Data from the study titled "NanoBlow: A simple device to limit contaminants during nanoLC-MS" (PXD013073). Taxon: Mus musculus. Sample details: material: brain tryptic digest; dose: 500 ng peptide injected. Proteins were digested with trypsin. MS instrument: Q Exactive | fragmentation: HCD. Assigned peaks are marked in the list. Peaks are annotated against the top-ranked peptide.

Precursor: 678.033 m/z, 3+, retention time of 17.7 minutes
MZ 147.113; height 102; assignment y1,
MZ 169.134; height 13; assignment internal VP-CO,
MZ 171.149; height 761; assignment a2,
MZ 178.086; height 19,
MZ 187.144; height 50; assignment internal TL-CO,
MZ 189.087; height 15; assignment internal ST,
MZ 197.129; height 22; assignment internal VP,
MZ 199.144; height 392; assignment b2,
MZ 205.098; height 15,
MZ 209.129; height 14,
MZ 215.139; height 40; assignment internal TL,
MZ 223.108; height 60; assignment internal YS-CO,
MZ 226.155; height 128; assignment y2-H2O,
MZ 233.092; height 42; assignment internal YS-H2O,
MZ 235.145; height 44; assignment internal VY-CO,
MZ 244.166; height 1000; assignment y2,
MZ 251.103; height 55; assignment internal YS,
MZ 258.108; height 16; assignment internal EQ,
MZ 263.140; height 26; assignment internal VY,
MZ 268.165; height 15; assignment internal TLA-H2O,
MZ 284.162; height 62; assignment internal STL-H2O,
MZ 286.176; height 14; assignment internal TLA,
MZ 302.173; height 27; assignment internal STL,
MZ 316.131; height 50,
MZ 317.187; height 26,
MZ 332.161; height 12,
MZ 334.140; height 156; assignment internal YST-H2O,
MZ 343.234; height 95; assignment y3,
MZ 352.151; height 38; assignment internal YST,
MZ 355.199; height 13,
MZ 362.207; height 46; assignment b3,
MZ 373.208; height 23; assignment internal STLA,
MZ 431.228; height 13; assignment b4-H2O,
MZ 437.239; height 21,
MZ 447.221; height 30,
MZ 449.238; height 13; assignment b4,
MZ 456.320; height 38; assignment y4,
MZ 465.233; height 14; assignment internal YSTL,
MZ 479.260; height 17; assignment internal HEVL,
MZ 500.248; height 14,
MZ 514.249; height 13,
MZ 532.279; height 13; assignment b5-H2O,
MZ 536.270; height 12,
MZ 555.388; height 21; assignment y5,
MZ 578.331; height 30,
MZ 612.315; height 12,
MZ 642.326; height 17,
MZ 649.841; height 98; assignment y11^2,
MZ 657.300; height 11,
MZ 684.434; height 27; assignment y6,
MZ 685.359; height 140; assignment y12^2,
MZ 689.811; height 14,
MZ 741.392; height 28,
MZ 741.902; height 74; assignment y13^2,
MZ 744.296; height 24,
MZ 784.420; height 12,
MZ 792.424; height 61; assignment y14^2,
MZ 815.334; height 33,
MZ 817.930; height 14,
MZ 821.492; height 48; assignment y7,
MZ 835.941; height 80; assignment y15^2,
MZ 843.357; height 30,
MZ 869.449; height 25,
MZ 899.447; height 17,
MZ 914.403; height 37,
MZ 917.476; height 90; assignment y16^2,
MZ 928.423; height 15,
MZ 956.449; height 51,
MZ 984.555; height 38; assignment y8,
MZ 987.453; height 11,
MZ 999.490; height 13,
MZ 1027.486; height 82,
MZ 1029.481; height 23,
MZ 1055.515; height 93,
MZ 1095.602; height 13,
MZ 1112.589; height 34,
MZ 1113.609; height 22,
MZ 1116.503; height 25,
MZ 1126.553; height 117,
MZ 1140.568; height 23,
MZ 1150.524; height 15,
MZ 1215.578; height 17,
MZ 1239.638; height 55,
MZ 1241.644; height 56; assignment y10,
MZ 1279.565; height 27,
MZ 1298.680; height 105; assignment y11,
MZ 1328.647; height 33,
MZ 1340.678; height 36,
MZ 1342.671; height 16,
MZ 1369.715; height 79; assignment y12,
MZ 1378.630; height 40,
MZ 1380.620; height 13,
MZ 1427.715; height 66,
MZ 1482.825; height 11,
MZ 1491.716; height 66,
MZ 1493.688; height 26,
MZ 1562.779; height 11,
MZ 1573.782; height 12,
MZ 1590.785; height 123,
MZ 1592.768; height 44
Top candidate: VVYSTLAGEQYHEVLVPK
Match confidence: high, 99%
Modified residues: none; Elemental formula: C94H146N22O28; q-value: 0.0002; From protein: Tenascin-R (Tnr, Q8BYI9); Observed mass: 2031.077 Da